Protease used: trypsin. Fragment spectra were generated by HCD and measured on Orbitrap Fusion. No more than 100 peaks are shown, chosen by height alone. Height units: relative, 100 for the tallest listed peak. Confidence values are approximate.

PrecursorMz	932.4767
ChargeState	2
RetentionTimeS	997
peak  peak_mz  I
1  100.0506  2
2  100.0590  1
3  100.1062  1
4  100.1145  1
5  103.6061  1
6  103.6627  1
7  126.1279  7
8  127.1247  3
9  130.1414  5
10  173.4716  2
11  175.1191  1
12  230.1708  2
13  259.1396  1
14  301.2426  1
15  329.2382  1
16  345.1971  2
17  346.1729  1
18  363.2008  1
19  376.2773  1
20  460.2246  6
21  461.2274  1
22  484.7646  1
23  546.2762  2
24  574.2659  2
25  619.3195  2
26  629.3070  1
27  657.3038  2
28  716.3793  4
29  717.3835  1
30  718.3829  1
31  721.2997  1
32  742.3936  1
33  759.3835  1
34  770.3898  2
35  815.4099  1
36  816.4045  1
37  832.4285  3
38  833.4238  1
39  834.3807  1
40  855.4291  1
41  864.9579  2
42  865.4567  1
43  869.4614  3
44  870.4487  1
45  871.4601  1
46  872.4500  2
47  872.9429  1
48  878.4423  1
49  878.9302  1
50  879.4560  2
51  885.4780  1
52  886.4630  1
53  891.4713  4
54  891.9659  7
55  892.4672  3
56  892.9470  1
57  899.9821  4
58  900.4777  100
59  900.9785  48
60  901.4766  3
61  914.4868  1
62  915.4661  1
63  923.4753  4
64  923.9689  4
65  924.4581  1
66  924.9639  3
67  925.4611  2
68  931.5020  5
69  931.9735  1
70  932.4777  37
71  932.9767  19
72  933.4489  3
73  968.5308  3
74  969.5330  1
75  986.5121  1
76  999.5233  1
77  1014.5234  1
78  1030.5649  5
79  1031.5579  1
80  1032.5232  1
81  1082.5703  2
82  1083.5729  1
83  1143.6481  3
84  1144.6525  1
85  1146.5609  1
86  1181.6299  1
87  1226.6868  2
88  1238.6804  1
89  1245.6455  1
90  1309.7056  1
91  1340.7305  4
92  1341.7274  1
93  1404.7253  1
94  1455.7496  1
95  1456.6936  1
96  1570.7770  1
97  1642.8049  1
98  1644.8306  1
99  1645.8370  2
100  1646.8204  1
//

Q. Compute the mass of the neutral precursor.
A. Evaluating 2 × (m/z − 1.00728) gives 1862.939 Da.

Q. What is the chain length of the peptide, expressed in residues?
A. The peptide has 15 residues.

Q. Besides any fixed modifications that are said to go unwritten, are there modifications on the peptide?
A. The answer is yes: a TMT 6/10/11-plex tag on the N-terminus and oxidation on M4.

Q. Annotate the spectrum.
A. 175.12 [y1]; 363.20 [y3]; 619.32 [y6]; 718.38 [y7]; 832.43 [y8]; 1030.56 [y10]; 1143.65 [y11]; 1404.73 [y13]; 345.20 [b1]; 460.22 [b2]; 574.27 [b3]; 721.30 [b4]; 834.38 [b5]; 1032.52 [b7]; 1146.56 [b8]; 1245.65 [b9]; 259.14 [y2-NH3]; 346.17 [y3-NH3]; 1226.69 [y12-CH4SO]; 1340.73 [y13-CH4SO]; 1455.75 [y14-CH4SO]; 657.30 [b4-CH4SO]; 770.39 [b5-CH4SO]; 869.46 [b6-CH4SO]; 968.53 [b7-CH4SO]; 1082.57 [b8-CH4SO]; 1181.63 [b9-CH4SO]; 1570.78 [b13-H2O]; 546.28 [a3]; 900.48 [prec-CH4SO^2+]; 923.48 [prec-H2O^2+]; 923.97 [prec-NH3^2+]; 932.48 [prec^2+]; 230.17 [cleaved tag]; 126.13 [reporter]; 127.12 [reporter]; 130.14 [reporter]; 461.23 [b2 isotope]; 900.98 [prec-CH4SO^2+ isotope]; 901.48 [prec-CH4SO^2+ 2nd isotope]; 932.98 [prec^2+ isotope]; 969.53 [b7-CH4SO isotope]; 1083.57 [b8-CH4SO isotope]; 1144.65 [y11 isotope]; 1341.73 [y13-CH4SO isotope]

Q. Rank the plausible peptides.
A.
1. [+229.1629]-DDNM[+15.9949]IVVNVGAQSTR 99%